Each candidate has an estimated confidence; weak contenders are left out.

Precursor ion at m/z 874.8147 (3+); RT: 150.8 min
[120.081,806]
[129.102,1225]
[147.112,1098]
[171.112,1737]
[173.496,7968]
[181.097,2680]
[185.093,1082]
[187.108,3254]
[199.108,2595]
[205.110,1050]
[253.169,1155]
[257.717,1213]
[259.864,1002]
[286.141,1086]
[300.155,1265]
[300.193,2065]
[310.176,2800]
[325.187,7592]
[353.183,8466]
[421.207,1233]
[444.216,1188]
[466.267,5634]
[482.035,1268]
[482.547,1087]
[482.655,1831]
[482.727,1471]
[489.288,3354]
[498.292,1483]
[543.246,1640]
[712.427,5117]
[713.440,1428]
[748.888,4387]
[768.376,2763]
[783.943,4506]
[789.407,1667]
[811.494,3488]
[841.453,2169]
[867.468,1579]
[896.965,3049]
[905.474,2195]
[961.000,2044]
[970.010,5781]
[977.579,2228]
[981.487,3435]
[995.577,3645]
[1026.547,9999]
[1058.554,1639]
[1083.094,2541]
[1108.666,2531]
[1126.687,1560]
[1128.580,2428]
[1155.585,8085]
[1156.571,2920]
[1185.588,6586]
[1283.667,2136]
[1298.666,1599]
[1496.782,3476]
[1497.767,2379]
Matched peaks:
1185.59	y10
712.43	b6
748.89	y13++
995.58	b9-H2O
811.49	b7
1496.78	y13
981.49	y8
310.18	y2
768.38	y6
1108.67	b10-H2O
300.19	b2
1298.67	y11
1126.69	b10
498.29	b9-H2O++
482.73	y8-NH3++
300.16	int(LGE)
421.21	y3-H2O
129.10	y1-H2O
147.11	y1
120.08	imm(F)
Interpretation: LK[+58.0055]LGEIVTTIPTIGFNVETVEYK [40%]
Measured neutral mass: 2621.422 Da

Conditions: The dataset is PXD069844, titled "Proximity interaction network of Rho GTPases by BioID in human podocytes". The sample was sourced from Homo sapiens. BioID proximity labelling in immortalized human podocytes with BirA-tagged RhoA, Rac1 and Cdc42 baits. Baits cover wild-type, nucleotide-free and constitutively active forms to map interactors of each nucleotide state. Doxycycline-induced BirA-Rho GTPase, 50 uM biotin 16 h, RIPA lysis, streptavidin pulldown, gel stacking band, trypsin digestion, nanoLC 3 h gradient, Orbitrap Fusion HCD, Mascot search. The enzyme used for digestion was trypsin. Acquisition instrument: Orbitrap Fusion.